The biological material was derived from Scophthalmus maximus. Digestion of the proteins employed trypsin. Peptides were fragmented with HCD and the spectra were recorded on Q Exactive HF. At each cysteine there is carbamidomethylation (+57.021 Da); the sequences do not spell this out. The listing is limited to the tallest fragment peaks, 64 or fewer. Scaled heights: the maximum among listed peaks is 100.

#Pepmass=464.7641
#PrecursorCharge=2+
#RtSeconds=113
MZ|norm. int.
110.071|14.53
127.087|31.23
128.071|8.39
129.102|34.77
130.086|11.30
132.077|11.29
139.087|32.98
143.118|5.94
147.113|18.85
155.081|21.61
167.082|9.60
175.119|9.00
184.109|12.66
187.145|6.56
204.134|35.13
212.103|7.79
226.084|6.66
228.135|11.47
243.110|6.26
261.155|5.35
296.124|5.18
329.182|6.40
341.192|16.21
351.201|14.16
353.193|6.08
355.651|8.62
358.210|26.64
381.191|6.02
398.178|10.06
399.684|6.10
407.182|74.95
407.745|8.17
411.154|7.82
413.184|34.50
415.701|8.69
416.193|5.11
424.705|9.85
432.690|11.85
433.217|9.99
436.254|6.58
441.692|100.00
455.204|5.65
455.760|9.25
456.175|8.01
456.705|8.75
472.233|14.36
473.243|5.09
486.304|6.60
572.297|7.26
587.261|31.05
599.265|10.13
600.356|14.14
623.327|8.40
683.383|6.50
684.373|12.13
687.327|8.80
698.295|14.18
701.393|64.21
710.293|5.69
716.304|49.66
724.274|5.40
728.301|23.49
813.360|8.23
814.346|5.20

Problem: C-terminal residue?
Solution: Lysine, K.

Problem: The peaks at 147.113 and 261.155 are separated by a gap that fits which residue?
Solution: The gap is 114.042, which matches asparagine (N), residue mass 114.043.

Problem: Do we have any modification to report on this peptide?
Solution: Modifications to report: none.

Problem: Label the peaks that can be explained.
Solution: 147.113: y1 +K, 261.155: y2 +N, 358.210: y3 +P, 486.304: y4 +K, 701.393: y6 +TN, 351.201: y6²⁺, 407.745: y7²⁺ +I, 436.254: y8²⁺ +G, 228.135: b3 +GGI, 329.182: b4 +T, 129.102: y1-H2O, 130.086: y1-NH3, 683.383: y6-H2O, 684.373: y6-NH3, 455.760: p-H2O²⁺

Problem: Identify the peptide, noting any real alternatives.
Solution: GGITNKPNK
Reliability: 99%
Alternative assignments: none close